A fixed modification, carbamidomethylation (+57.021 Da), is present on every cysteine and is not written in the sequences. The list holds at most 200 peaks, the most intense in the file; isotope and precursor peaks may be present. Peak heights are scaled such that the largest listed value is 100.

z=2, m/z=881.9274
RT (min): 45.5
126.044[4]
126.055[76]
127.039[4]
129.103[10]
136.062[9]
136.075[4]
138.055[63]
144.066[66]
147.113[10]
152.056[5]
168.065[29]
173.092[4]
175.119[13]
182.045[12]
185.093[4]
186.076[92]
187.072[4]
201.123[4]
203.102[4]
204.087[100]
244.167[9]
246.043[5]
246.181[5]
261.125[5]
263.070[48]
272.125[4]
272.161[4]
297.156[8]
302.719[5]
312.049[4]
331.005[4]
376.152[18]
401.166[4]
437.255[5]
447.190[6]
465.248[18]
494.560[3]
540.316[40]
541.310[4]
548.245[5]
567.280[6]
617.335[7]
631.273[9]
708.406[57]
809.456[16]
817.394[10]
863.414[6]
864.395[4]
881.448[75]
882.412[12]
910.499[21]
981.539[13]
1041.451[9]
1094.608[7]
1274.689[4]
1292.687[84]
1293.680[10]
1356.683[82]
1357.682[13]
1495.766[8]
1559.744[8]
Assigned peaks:
y1: 147.113
y2: 244.167
y5: 540.316
y7: 708.406
y8: 809.456
y9: 910.499
y10: 981.539
y11: 1094.608
b2: 263.070
b3: 376.152
b4: 447.190
b5: 548.245
y1-H2O: 129.103
b6-H2O: 631.273
HexNAc fragment oxonium: 138.055
HexNAc fragment oxonium: 144.066
HexNAc-2H2O oxonium: 168.065
HexNAc-H2O oxonium: 186.076
HexNAc oxonium: 204.087
Y0: 1356.683
Y1: 1559.744
internal AT: 173.092
internal TT-H2O: 185.093
internal TT: 203.102
internal M[Oxidation]I: 261.125
internal PAQ: 297.156
internal PAPAQ: 465.248
Y0 isotope: 1357.682
Rank 1: DM[Oxidation]IATTPAPAQPK, carrying O-linked sugar of composition HexNAc2 (+406.159 Da) at an undetermined site (0.90)

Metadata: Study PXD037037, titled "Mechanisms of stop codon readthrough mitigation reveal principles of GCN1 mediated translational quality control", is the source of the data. Species listed for the study: Caenorhabditis elegans and Homo sapiens. For digestion, trypsin was used. Instrument: Q Exactive HF; fragmentation: HCD.